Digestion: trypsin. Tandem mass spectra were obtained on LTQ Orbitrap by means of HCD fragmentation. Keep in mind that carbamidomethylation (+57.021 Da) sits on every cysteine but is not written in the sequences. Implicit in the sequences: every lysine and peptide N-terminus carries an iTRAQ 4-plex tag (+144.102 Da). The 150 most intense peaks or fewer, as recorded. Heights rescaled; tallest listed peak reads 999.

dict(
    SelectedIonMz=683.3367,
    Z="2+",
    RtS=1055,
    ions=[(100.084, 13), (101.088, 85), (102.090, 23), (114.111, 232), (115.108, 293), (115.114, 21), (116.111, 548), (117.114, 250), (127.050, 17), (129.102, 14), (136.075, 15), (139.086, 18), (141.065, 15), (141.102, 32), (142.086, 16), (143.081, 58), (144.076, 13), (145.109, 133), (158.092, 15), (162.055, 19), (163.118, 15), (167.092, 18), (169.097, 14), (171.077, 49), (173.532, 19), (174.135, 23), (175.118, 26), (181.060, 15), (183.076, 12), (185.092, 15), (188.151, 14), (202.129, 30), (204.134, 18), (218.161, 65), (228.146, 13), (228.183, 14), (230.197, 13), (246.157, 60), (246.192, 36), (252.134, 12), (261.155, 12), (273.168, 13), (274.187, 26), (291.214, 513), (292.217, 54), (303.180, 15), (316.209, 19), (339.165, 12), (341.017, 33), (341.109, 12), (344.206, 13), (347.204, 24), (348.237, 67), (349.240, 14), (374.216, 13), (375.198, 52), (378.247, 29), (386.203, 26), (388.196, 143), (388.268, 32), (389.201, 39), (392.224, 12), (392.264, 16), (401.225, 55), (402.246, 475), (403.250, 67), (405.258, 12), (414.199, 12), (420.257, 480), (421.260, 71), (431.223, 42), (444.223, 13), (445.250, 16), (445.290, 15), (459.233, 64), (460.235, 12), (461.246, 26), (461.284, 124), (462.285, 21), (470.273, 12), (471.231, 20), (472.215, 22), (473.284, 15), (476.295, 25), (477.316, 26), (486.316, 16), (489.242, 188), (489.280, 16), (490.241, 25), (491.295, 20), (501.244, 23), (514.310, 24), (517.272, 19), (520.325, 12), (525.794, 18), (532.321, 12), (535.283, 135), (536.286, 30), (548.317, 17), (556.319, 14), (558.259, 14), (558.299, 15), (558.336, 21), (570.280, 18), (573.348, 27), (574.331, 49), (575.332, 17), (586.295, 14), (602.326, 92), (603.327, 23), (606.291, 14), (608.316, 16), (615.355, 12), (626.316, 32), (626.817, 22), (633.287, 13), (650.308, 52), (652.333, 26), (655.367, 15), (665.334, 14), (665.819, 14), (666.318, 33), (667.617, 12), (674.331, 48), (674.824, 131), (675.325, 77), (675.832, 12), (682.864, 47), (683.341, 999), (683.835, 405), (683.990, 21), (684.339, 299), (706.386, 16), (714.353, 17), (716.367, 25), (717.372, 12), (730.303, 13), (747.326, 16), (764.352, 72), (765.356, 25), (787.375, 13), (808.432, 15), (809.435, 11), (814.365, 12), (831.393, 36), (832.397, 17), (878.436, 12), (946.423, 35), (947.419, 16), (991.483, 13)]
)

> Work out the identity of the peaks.
291.214 = y1 +K; 420.257 = y2 +E; 535.283 = y3 +D; 650.308 = y4 +D; 764.352 = y5 +N; 991.483 = y7 +NL; 246.157 = b1 +T; 375.198 = b2 +E; 489.242 = b3 +N; 602.326 = b4 +L; 716.367 = b5 +N; 831.393 = b6 +D; 946.423 = b7 +D; 274.187 = y1-NH3; 402.246 = y2-H2O; 517.272 = y3-H2O; 633.287 = y4-NH3; 747.326 = y5-NH3; 471.231 = b3-H2O; 472.215 = b3-NH3; 814.365 = b6-NH3; 218.161 = a1; 347.204 = a2; 461.246 = a3; 574.331 = a4; 674.331 = prec-H2O++; 674.824 = prec-NH3++; 683.341 = prec++; 145.109 = cleaved tag; 114.111 = reporter; 115.108 = reporter; 115.114 = reporter; 116.111 = reporter; 117.114 = reporter; 292.217 = y1 isotope; 403.250 = y2-H2O isotope; 421.260 = y2 isotope; 490.241 = b3 isotope; 536.286 = y3 isotope; 575.332 = a4 isotope; 603.327 = b4 isotope; 675.325 = prec-NH3++ isotope; 675.832 = prec-NH3++ 2nd isotope; 717.372 = b5 isotope; 765.356 = y5 isotope; 832.397 = b6 isotope; 947.419 = b7 isotope

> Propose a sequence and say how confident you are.
TENLNDDEK
Confidence: high, 99%

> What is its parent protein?
Plastin-2 (LCP1, P13796), residues 571 to 579.

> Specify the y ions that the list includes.
y1, y2, y3, y4, y5 and y7.

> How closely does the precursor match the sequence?
-5.5 ppm, based on a calculated m/z of 683.3404.